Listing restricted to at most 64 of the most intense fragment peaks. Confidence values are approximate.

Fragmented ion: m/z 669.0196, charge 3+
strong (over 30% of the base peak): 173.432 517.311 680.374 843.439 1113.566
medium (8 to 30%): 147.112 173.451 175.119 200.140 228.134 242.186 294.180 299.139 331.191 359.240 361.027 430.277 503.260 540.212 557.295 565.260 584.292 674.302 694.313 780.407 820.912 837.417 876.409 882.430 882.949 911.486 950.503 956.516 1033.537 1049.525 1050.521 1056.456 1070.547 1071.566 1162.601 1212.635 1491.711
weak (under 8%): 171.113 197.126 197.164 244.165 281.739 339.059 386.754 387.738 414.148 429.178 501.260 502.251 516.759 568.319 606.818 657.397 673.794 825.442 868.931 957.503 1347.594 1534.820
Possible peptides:
1) LKSGKEYENLYYSAIAR 99%
Mods: none
Elemental formula: C91H141N23O28
Calculated mass: 2004.0316 Da
Precursor mass error: +2.7 ppm
Cleavages seen: 10 of 16
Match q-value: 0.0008
From protein: DNA topoisomerase 3 (topB2, Q185E5)
Position in protein: 147-163
Order taken from the database: L1-K2, S3-K5, E6-E8, I15-A16
Labelled peaks: 175.12 y1, 200.14 internal NL-CO, 228.13 internal NL, 242.19 b2, 359.24 y3, 430.28 y4, 516.76 b9-NH3 2+, 517.31 y5, 680.37 y6, 843.44 y7, 882.43 y15 2+, 956.52 y8, 1049.53 b9, 1050.52 b9 isotope, 1070.55 y9, 1162.60 b10, 1491.71 y12

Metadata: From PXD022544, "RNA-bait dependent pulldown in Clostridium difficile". The sample is from Clostridioides difficile 630. Sample details: strain: 630; material: cell lysate; extract: RNA-bait pull-down eluate (streptavidin beads). Proteins were digested with trypsin. The fragmentation method was HCD, and the measurements were made on Orbitrap Fusion.